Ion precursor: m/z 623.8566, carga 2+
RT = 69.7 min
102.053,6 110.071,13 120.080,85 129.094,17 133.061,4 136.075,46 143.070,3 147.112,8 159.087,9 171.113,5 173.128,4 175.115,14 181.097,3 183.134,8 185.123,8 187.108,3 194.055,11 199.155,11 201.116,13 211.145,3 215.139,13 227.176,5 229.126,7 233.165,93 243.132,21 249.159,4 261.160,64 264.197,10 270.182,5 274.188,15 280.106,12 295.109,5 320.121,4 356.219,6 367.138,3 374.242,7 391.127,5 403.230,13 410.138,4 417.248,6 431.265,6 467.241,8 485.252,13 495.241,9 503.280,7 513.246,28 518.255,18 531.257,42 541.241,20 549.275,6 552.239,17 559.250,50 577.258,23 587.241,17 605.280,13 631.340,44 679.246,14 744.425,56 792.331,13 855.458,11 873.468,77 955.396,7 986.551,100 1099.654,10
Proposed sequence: FLLEIIDEVR
Match confidence: near certain, 99%
Modified residues: none
Monoisotopic mass: 1245.6969 Da
Precursor error: +1.4 ppm
Share of listed intensity explained: 53%
Labelled peaks: y2 at 274.188; y3 at 403.230; y4 at 518.255; y5 at 631.340; y6 at 744.425; y7 at 873.468; y8 at 986.551; b2 at 261.160; b3 at 374.242; y7-18 at 855.458; a2 at 233.165; int(LE-28) at 215.139; int(LL) at 227.176; int(LE) at 243.132; int(LLE) at 356.219; imm F at 120.080

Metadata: Cleaved with trypsin.